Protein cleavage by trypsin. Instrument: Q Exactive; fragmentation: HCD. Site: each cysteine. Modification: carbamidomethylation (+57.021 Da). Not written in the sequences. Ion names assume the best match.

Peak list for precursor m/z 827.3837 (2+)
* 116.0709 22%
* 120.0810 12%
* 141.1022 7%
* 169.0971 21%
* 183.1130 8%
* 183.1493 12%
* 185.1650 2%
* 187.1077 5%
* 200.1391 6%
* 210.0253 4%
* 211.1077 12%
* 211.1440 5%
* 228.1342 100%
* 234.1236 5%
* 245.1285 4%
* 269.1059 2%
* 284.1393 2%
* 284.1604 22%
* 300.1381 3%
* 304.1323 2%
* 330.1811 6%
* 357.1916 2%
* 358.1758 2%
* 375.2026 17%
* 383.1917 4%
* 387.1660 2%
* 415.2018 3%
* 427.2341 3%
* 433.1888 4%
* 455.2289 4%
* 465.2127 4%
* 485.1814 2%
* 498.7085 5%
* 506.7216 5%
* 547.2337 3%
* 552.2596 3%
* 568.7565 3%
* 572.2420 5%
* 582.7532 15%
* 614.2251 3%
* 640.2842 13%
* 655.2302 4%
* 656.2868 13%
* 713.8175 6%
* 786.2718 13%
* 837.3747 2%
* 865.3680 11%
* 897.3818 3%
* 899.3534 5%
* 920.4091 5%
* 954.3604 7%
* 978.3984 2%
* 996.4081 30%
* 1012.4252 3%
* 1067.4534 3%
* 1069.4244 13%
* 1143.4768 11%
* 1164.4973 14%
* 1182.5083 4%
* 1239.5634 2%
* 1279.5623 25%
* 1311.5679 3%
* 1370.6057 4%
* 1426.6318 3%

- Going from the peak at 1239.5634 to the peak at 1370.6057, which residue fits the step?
  The interval measures 131.0423 and matches methionine (M), residue mass 131.0405.

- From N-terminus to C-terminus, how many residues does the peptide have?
  Number of residues: 15.

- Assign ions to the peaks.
  y1 +P = 116.0709, y2 +A = 187.1077, y3 +P = 284.1604, y4 +M = 415.2018, y5 +H = 552.2596, y8 +ESE = 897.3818, y10 +GD = 1069.4244, y11 +I = 1182.5083, y12 +P = 1279.5623, y12^2 = 640.2842, y13 +F = 1426.6318, y13^2 = 713.8175, b2 +LN = 228.1342, b3 +F = 375.2026, b11 = 1239.5634, b12 +M = 1370.6057, y2-H2O = 169.0971, y11-H2O = 1164.4973, y11-H2O^2 = 582.7532, b2-NH3 = 211.1077, b3-H2O = 357.1916, b3-NH3 = 358.1758, b4-NH3 = 455.2289, a2 = 200.1391, PI-CO internal = 183.1493, PI internal = 211.1440, FP internal = 245.1285, HM internal = 269.1059, MPA internal = 300.1381, PIGD internal = 383.1917, SEHM internal = 485.1814, imm(F) = 120.0810

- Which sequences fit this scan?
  {"LNFPIGDESEHMPAP": 0.99}

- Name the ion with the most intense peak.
  The ion at m/z 228.1342 is b2, corresponding to the first 2 residues (LN), charge 1+.